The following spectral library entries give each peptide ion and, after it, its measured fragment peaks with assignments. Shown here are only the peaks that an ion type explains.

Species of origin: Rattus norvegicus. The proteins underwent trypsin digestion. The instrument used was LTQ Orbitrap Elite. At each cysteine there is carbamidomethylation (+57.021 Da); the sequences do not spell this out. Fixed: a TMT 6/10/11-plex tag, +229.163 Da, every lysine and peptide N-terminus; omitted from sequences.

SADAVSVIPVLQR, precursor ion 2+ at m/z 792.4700
158.093 = 9.4 y1-NH3; 175.119 = 42.3 y1; 197.129 = 9.4 internal-PV; 230.170 = 100.0 cleaved tag; 286.151 = 11.7 y2-NH3; 289.206 = 11.1 a1; 310.214 = 9.3 internal-VIP; 317.203 = 15.4 b1;
388.239 = 12.8 b2; 503.266 = 62.6 b3; 574.302 = 25.1 b4; 595.354 = 18.4 y5-NH3; 612.383 = 27.3 y5; 673.371 = 17.8 b5; 725.468 = 10.6 y6; 742.392 = 12.3 b6-H2O;
760.403 = 32.5 b6; 841.460 = 19.2 b7-H2O; 859.473 = 28.8 b7; 911.568 = 24.3 y8; 1267.744 = 10.6 y12
P(correct): 0.99

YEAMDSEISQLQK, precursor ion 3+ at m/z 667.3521
101.071 = 14.4 immonium Q; 102.055 = 31.5 immonium E; 104.053 = 8.6 immonium M; 136.076 = 26.8 immonium Y; 199.071 = 11.4 internal-SE-H2O; 216.098 = 23.1 internal-SQ; 217.082 = 10.1 internal-SE; 230.170 = 65.7 cleaved tag;
376.276 = 89.9 y1; 393.235 = 9.5 b1; 487.307 = 22.5 y2-NH3; 504.334 = 98.6 y2; 522.277 = 23.0 b2; 593.313 = 47.1 b3; 617.419 = 64.7 y3; 724.354 = 26.1 b4;
728.452 = 15.8 y4-NH3; 745.476 = 13.1 y4; 832.510 = 32.0 y5; 839.381 = 65.2 b5; 908.401 = 22.3 b6-H2O; 926.412 = 32.0 b6; 1027.460 = 25.1 a7; 1037.445 = 14.5 b7-H2O;
1055.456 = 100.0 b7
P(correct): 0.99

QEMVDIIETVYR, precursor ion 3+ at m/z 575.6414
175.119 = 43.9 y1; 230.170 = 60.1 cleaved tag; 487.271 = 78.7 b2; 538.302 = 48.0 y4; 618.320 = 59.8 b3; 667.341 = 74.5 y5; 832.406 = 100.0 b5; 945.506 = 27.9 b6
P(correct): 0.99

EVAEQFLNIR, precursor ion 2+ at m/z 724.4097
120.081 = 34.7 immonium F; 175.119 = 44.8 y1; 230.170 = 100.0 cleaved tag; 271.176 = 9.2 y2-NH3; 288.203 = 9.4 y2; 331.218 = 21.5 a1; 359.213 = 39.2 b1; 385.220 = 10.6 y3-NH3;
430.286 = 9.6 a2; 458.281 = 19.6 b2; 529.318 = 17.3 b3; 658.361 = 24.7 b4; 786.419 = 44.5 b5; 933.488 = 28.7 b6; 990.539 = 35.0 y8; 1046.575 = 12.0 b7;
1089.605 = 25.4 y9; 1160.617 = 10.5 b8
P(correct): 0.99

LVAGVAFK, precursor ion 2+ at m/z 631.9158
120.081 = 7.4 immonium F; 230.170 = 100.0 cleaved tag; 315.259 = 25.3 a1; 343.254 = 47.7 b1; 376.276 = 36.4 y1; 414.328 = 11.5 a2; 442.322 = 30.5 b2; 513.360 = 15.5 b3;
523.344 = 18.1 y2; 570.382 = 20.6 b4; 594.381 = 22.4 y3; 641.453 = 8.1 a5; 669.450 = 21.7 b5; 740.486 = 9.8 b6; 750.470 = 17.5 y5; 821.509 = 21.9 y6;
920.577 = 22.9 y7
P(correct): 0.99

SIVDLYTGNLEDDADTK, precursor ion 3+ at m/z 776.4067
136.076 = 69.6 immonium Y; 230.170 = 72.3 cleaved tag; 376.275 = 71.6 y1; 477.324 = 59.8 y2; 592.353 = 42.0 y3; 644.384 = 100.0 b4; 757.464 = 58.7 b5; 778.423 = 24.7 y5;
893.454 = 24.6 y6; 920.546 = 38.1 b6
P(correct): 0.99